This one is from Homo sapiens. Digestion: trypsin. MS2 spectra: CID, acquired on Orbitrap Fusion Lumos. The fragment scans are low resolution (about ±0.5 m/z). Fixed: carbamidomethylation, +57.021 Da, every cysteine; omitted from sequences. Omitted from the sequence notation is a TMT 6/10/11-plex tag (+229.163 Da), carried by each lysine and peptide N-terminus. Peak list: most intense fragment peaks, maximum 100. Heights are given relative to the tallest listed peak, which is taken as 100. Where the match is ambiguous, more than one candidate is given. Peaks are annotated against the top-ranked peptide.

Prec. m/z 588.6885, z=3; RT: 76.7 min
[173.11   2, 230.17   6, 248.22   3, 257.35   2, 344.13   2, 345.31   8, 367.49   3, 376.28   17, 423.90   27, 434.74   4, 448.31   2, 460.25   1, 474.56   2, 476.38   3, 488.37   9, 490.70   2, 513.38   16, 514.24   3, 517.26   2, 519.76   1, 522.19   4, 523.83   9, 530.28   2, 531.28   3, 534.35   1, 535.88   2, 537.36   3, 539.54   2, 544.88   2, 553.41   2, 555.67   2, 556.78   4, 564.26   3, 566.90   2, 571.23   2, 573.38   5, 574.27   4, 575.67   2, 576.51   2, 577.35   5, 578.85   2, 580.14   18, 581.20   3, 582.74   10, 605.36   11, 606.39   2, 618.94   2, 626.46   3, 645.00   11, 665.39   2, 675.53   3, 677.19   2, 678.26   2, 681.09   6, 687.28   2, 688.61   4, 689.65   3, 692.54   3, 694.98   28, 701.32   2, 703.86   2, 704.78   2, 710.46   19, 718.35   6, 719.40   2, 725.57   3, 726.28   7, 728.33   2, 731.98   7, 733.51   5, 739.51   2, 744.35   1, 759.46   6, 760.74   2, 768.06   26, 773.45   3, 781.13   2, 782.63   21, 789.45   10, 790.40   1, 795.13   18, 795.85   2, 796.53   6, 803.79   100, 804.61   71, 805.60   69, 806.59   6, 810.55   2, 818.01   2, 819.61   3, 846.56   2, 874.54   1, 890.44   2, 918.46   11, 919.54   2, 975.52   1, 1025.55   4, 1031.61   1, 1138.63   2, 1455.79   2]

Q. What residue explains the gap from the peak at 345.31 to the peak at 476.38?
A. Gap: 131.07 | Match: methionine (M) | Residue mass: 131.04

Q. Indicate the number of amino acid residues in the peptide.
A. Its length is 9 residues.

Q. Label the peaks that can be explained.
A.
- 345.31: b1
- 367.49: y2²⁺
- 376.28: y1
- 423.90: y3²⁺
- 448.31: a2
- 476.38: b2
- 488.37: y4²⁺
- 523.83: y5²⁺
- 577.35: a3
- 582.74: precursor-H2O³⁺
- 605.36: b3
- 606.39: b3 M+1
- 645.00: y7²⁺
- 694.98: b8²⁺
- 710.46: y8²⁺
- 718.35: b4
- 719.40: b4 M+1
- 733.51: y2
- 789.45: b5
- 790.40: b5 M+1
- 918.46: b6
- 919.54: b6 M+1
- 1031.61: b7

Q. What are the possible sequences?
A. {"DMEIAELKK": "near certain"}

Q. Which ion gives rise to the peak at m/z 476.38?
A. m/z 476.38 is b2: the first 2 residues (DM), charge 1+.

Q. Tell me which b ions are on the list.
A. b1, b2, b3, b4, b5, b6, b7 and b8.